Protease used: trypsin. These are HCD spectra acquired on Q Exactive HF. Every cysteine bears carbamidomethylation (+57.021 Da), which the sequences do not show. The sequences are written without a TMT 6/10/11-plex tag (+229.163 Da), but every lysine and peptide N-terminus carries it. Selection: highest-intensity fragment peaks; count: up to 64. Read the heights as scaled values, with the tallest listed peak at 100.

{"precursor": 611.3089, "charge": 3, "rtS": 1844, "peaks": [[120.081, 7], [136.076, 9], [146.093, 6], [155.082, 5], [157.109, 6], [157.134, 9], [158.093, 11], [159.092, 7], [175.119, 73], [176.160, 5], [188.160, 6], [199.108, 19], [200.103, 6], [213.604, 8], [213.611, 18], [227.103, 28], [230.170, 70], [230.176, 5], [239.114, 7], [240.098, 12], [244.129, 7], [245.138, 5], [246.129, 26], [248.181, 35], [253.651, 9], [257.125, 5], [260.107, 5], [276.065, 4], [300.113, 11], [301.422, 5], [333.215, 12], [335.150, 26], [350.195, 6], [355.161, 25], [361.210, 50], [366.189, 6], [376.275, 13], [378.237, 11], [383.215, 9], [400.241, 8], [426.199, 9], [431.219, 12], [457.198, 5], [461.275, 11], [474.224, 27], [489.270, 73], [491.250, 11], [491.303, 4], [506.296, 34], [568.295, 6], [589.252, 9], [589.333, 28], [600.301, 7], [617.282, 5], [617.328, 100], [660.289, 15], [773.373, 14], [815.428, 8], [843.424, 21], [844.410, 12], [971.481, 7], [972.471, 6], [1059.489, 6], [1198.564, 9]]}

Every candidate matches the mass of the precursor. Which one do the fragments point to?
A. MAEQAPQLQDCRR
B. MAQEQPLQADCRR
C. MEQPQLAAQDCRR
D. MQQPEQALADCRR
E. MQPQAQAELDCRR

D. The counts of b and y ions that match are 4 for A, 4 for B, 5 for C, 9 for D and 5 for E.

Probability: 99%
Peak assignments:
157.109	y1-H2O
158.093	y1-NH3
175.119	y1
199.108	internal PE-CO
200.103	internal QA
227.103	internal PE
230.170	cleaved tag
246.129	y3^2
257.125	internal QQ
276.065	internal DC
333.215	a1
355.161	internal QPE
361.210	b1
426.199	internal PEQA
431.219	y7^2
461.275	a2
474.224	y3-NH3
489.270	b2
491.250	y3
589.252	y4-NH3
589.333	a3
600.301	b3-NH3
617.328	b3
660.289	y5-NH3
773.373	y6-NH3
815.428	a5
843.424	b5
844.410	y7-NH3
971.481	b6
972.471	y8-NH3
1198.564	y10-NH3